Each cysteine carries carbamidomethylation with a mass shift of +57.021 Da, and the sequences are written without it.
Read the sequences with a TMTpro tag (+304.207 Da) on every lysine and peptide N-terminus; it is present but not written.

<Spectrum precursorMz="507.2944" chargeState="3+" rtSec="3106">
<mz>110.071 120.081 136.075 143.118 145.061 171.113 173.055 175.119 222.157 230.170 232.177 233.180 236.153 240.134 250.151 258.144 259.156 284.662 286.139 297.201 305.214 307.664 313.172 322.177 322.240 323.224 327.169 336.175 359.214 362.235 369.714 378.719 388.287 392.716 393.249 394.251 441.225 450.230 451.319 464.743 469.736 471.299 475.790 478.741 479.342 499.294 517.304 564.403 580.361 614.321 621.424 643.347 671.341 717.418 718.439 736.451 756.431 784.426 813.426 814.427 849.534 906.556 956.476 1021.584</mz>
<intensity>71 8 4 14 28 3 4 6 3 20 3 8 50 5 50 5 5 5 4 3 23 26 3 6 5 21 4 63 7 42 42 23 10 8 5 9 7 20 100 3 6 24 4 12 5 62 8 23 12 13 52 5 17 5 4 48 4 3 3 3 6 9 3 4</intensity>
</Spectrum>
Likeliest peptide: GHN[Deamidated]GLDGLK (prob. 0.99)
Elemental formula: C54[13C]14H112N14[15N]4O20
Calculated monoisotopic mass: 1518.8651 Da
Cleavages seen: 8 of 8
Protein match: Collagen alpha-2(I) chain (COL1A2, P08123)
Location: 181-189
Protein's organism: Homo sapiens
Residues the ladder does not order: none
Fragment annotation:
m/z 110.071: imm. H
m/z 143.118: int GL-CO
m/z 145.061: int N[Deamidated]G-CO
m/z 171.113: int GL
m/z 173.055: int N[Deamidated]G
m/z 250.151: b2++
m/z 286.139: int N[Deamidated]GL
m/z 305.214: tag ion
m/z 307.664: b3++
m/z 327.169: b4-H2O++
m/z 336.175: b4++
m/z 362.235: b1
m/z 392.716: b5++
m/z 441.225: b6-H2O++
m/z 450.230: b6++
m/z 451.319: y1
m/z 469.736: b7-H2O++
m/z 471.299: a2
m/z 478.741: b7++
m/z 499.294: b2
m/z 564.403: y2
m/z 614.321: b3
m/z 621.424: y3
m/z 643.347: a4
m/z 671.341: b4
m/z 718.439: y4-H2O
m/z 736.451: y4
m/z 756.431: a5
m/z 784.426: b5
m/z 849.534: y5
m/z 906.556: y6
m/z 956.476: b7
m/z 1021.584: y7

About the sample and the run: Species: Homo sapiens. The digesting enzyme was trypsin. MS instrument: Orbitrap Exploris 480 | fragmentation: HCD.